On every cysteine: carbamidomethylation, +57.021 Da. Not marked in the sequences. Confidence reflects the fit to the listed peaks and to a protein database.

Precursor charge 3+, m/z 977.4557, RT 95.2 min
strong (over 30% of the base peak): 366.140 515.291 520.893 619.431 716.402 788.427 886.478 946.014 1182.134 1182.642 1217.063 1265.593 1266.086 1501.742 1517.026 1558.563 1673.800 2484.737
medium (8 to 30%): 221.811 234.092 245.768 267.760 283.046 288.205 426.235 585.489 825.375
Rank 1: AGGTNPDTDAEVETAGWGSLDNLGSRPDK
Reliability: weak
Neutral mass: 2929.345 Da
Assigned peaks: 1266.086: y24++ M+1; 1673.800: y16+; 1265.593: y24++; 1501.742: y14+; 886.478: y8+; 1217.063: y23++; 515.291: y4+

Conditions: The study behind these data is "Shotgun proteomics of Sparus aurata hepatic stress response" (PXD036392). The material is from Sparus aurata. Recorded for this sample: material: liver; trial: overcrowding; time: 54 days. Proteins were subjected to digestion with trypsin. Spectrometer: Q Exactive.